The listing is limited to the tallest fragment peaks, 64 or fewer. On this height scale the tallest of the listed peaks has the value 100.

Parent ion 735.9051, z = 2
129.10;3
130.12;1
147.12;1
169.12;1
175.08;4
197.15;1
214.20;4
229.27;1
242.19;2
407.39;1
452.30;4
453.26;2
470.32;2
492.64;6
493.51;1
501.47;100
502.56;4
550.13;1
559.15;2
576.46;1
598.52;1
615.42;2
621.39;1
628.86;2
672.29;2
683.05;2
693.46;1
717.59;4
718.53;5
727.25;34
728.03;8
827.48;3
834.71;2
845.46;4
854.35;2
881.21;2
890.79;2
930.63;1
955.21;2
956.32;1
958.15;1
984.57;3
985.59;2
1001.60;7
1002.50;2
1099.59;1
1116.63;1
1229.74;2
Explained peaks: y1 (175.08); a2 (214.20); b4-18 (452.30); y10^2 (501.47); prec-18^2 (727.25); y10-17 (984.57); y10-17 13C (985.59); y10 (1001.60); y10 13C (1002.50)
Best match: QILDPAASVTGSRR
Estimated probability: 0.99
Other contenders: none found
Molecular formula: C61H107N21O21 | Monoisotopic mass: 1469.7950 Da | Share of listed intensity explained: 65% | Cleavages seen: 2 of 13 | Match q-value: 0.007 | Taxon: Homo sapiens | Measured neutral mass: 1469.796 Da | Residues whose order the peaks leave open: Q1-D4, P5-R13

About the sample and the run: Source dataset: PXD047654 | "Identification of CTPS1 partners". Taxon: Homo sapiens. Experimental condition: strain: HEK293T; material: cells; extract: GFP-Trap immunoprecipitate, on-bead tryptic digest. Peptides were produced with trypsin as the protease. The instrument was Orbitrap Fusion, and the fragmentation method was HCD. MS2 resolution: low (0.5 m/z tolerance).